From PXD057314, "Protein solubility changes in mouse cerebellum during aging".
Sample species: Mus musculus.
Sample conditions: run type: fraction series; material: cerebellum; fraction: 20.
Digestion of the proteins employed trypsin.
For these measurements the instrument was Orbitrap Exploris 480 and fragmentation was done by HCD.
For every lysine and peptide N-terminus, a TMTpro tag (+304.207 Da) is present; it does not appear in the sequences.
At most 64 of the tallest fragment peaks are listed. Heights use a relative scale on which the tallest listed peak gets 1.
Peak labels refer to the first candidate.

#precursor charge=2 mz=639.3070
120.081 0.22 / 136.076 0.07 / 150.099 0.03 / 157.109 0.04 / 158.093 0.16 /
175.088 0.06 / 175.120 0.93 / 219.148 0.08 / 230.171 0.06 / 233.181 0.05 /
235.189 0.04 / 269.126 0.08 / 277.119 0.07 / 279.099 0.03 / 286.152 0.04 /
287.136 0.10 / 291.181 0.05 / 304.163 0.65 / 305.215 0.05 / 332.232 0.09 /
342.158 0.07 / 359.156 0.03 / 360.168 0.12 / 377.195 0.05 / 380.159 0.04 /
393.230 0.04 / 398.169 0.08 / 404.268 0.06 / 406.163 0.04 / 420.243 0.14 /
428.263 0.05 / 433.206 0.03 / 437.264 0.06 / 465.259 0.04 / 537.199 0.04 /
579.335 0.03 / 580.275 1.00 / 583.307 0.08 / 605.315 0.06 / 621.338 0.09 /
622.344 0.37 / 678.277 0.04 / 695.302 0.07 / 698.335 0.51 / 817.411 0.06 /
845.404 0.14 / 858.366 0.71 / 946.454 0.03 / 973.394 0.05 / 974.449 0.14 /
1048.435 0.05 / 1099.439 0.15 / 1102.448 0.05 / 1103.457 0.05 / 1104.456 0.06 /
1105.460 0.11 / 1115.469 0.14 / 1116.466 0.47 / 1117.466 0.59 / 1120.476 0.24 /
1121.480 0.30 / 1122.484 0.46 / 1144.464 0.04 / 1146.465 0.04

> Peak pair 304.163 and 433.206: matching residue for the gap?
The distance between the peaks is 129.043, which fits the residue mass of glutamate (E), 129.043.

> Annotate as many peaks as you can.
m/z 175.120: y1
m/z 304.163: y2
m/z 433.206: y3
m/z 580.275: y4
m/z 695.302: y5
m/z 858.366: y6
m/z 420.243: b1
m/z 583.307: b2
m/z 698.335: b3
m/z 845.404: b4
m/z 974.449: b5
m/z 157.109: y1-18
m/z 158.093: y1-17
m/z 286.152: y2-18
m/z 287.136: y2-17
m/z 678.277: y5-17
m/z 817.411: a4
m/z 946.454: a5
m/z 277.119: internal FE
m/z 279.099: internal YD
m/z 406.163: internal FEE
m/z 120.081: immonium F
m/z 136.076: immonium Y
m/z 305.215: intact tag

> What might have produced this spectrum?
DYDFEER - 0.99

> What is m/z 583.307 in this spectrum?
The peak at m/z 583.307 is b2: the first 2 residues (DY), charge 1+.

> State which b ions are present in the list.
b1, b2, b3, b4 and b5.